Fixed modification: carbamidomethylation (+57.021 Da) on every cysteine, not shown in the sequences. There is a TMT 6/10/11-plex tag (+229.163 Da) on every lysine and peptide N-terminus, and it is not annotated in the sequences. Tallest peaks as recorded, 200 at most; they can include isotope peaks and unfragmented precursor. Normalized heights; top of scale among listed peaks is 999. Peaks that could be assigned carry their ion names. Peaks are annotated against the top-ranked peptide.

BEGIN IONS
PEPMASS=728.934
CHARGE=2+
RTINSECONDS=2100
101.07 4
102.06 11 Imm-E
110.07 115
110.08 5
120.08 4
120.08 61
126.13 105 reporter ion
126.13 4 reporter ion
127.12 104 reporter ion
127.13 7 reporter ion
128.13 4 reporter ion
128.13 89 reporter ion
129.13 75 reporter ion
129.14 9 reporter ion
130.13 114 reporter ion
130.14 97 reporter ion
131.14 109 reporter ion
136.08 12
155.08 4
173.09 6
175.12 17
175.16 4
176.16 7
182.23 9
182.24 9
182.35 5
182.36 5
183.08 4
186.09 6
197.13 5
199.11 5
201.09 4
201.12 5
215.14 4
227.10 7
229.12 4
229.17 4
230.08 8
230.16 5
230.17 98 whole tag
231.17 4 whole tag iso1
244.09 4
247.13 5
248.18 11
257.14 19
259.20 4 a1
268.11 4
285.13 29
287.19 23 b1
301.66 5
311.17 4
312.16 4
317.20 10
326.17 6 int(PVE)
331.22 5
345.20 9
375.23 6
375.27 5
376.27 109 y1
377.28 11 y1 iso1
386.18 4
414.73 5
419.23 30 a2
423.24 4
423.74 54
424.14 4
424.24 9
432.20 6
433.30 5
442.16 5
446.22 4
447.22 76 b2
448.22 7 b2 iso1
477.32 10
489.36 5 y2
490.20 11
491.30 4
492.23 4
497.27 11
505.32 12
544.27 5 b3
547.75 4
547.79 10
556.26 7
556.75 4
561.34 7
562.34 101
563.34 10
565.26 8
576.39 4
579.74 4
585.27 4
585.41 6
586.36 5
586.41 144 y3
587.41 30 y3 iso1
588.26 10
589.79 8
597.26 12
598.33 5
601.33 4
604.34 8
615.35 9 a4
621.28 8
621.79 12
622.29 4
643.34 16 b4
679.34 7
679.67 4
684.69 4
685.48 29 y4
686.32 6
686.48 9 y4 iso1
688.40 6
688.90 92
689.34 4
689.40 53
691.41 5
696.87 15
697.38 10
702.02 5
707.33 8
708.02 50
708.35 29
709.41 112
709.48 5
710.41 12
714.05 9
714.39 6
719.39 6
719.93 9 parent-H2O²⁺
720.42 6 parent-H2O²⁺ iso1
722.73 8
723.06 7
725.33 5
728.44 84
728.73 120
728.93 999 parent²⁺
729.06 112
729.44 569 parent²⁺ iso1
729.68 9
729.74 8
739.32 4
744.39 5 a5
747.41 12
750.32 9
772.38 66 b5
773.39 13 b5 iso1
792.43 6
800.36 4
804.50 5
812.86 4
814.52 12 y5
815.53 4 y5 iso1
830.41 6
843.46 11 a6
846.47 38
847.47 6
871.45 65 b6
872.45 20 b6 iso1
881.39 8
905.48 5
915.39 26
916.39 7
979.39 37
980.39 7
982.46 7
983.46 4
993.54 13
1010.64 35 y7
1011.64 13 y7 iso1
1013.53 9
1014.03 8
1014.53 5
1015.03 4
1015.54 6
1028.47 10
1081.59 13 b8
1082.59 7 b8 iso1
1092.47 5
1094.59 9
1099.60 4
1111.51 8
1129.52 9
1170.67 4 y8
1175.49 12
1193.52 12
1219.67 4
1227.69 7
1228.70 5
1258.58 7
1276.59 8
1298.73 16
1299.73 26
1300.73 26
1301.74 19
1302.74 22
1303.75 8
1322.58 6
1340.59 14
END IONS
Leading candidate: GCPVEVPIK - very strong
Molecular formula: C60[13C]8H115N13[15N]2O17S
Calculated monoisotopic mass: 1455.8525 Da
Intensity explained: 60%
Cleavages seen: 8 of 8
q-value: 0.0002
Protein: Glutamate synthase (NADPH), homotetrameric (gltA, A0A6P1ZBI1)
Protein positions: 63-71
Species: Oceanidesulfovibrio marinus
Order not shown by the fragments: none
Apparently also in the isolation window: DM[Oxidation]EENDITFHFGEK/3 at m/z 729.36, with b2 492.23 | y2 505.32 | y3 562.34 | b3 621.28 | y4 709.41 | b4 750.32 | y5 846.47 | b6 979.39 | y6 993.54 | b7 1092.47 | y7 1094.59 | b8 1193.52 | b9 1340.59

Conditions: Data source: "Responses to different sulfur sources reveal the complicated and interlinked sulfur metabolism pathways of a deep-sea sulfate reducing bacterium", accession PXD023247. Material from Oceanidesulfovibrio marinus was analysed. Sample details: run type: fraction series; strain: CS1; material: cells. Protein digestion was performed with trypsin. Acquisition: HCD on Q Exactive Plus.